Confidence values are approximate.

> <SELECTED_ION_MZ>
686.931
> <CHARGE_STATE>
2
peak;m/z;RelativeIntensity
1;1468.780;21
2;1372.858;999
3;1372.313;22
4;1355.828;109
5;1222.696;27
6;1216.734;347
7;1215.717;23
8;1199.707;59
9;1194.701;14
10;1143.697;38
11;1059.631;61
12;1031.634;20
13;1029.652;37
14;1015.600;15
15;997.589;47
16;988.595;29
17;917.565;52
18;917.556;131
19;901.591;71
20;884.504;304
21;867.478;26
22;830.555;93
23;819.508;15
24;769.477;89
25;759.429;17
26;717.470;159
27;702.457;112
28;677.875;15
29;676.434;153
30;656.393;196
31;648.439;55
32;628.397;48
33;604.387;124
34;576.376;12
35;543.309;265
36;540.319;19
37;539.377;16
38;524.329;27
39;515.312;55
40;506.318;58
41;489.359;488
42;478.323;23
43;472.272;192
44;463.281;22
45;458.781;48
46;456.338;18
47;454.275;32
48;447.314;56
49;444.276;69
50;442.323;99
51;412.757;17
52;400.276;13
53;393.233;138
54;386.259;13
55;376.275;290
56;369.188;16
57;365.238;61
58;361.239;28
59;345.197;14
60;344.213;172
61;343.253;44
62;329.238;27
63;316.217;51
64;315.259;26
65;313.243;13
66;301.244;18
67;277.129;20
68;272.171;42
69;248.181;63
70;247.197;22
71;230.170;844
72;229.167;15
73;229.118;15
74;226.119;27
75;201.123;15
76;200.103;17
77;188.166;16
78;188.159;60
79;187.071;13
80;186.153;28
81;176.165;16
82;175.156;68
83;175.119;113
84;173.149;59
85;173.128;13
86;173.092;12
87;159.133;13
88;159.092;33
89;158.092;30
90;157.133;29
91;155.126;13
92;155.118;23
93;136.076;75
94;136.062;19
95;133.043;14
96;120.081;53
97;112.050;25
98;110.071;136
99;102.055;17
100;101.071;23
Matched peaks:
376.275,y1
489.359,y2
604.387,y3
717.470,y4
830.555,y5
901.591,y6
1029.652,y7
344.213,b1
472.272,b2
543.309,b3
656.393,b4
769.477,b5
884.504,b6
997.589,b7
867.478,b6-NH3
316.217,a1
444.276,a2
515.312,a3
628.397,a4
1372.858,precursor
101.071,imm Q
230.170,cleaved tag
Putative IDs:
1. (tmt)-NQAILDLK(tmt): 99%
Modifications: a TMT 6/10/11-plex tag on the N-terminus and a TMT 6/10/11-plex tag on K8
Chemical formula: C56[13C]8H111N13[15N]2O17
Monoisotopic mass: 1371.8491 Da
Explained intensity: 58%
Bonds covered: 7 of 7
Neutral mass: 1371.847 Da

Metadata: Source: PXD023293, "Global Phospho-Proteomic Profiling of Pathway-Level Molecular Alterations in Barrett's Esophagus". Organism: Homo sapiens. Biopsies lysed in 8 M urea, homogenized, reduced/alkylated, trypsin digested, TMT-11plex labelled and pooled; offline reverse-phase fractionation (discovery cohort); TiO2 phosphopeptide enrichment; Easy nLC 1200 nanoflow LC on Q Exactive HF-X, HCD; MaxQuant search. Enzymatic digestion was performed using trypsin. Instrument for these spectra: Q Exactive HF-X. Fragment m/z values are singly charged equivalents where a charge could be assigned, and as recorded otherwise.